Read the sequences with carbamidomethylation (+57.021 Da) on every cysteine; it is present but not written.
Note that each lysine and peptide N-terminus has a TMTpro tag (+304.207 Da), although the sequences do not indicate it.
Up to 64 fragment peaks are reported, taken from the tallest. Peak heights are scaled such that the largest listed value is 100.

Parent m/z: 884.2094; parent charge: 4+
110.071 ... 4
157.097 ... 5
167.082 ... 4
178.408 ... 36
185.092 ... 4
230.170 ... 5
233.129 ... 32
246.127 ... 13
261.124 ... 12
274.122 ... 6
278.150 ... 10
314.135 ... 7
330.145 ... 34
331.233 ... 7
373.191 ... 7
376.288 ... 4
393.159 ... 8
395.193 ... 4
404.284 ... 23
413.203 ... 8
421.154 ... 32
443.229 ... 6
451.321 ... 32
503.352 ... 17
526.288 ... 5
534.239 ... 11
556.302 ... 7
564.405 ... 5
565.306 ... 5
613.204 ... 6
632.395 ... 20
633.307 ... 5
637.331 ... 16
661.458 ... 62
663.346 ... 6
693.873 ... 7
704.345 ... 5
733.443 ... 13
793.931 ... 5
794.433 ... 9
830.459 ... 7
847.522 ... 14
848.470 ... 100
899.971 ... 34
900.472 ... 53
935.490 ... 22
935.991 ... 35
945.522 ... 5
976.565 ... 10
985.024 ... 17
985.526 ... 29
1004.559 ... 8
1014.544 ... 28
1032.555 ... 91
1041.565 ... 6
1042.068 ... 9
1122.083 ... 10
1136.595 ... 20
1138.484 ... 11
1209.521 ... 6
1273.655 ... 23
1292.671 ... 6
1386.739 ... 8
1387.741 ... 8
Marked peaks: y1 +K (451.321) | y2 +I (564.405) | y3 +P (661.458) | y3 2+ (331.233) | y5 +GE (847.522) | y6 +E (976.565) | y7 +C (1136.595) | y8 +H (1273.655) | y8 2+ (637.331) | y9 +I (1386.739) | y9 2+ (693.873) | y11 2+ +TV (793.931) | y13 2+ +PD (899.971) | y14 2+ +A (935.490) | y15 2+ +V (985.024) | y16 2+ +I (1041.565) | b1 +V (404.284) | b2 +V (503.352) | b3 +E (632.395) | b4 +T (733.443) | b5 +D (848.470) | b6 +P (945.522) | b7 +S (1032.555) | b9 +PY (1292.671) | b5-H2O (830.459) | b7-H2O (1014.544) | a1 (376.288) | a7 (1004.559) | internal PS-CO (157.097) | internal PS-H2O (167.082) | internal PS (185.092) | internal PY-CO (233.129) | internal CI-CO (246.127) | internal PY (261.124) | internal CI (274.122) | internal TDP (314.135) | internal CIV (373.191) | internal PDTV (413.203) | internal PYC (421.154) | internal PDTVI (526.288) | internal PYCI (534.239) | internal PYCIV (633.307) | internal PDTVIH (663.346) | internal PYCIVA (704.345) | imm(H) (110.071) | y11 2+ iso1 (794.433) | y13 2+ iso1 (900.472) | y14 2+ iso1 (935.991) | y15 2+ iso1 (985.526) | y16 2+ iso1 (1042.068) | y9 iso1 (1387.741)
Shortlist:
1. VVETDPSPYCIVAPDTVIHCEGEPIK | 99%
Calculated monoisotopic mass: 3532.8079 Da
Error: +0.2 ppm
Intensity explained: 86%
Backbone bonds with an ion: 21 of 25
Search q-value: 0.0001
Source protein: Transitional endoplasmic reticulum ATPase (VCP, P55072)
Protein's organism: Homo sapiens
Stretches of unproven order: P8-Y9, P14-D15, T16-V17, G22-E23

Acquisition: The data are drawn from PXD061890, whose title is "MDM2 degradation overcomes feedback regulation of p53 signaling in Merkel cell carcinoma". In terms of species, the sample is from Homo sapiens. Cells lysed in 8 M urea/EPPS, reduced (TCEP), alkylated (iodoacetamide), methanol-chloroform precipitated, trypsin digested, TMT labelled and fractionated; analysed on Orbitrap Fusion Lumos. Proteins were digested with trypsin. For these measurements the instrument was Orbitrap Fusion Lumos and fragmentation was done by HCD.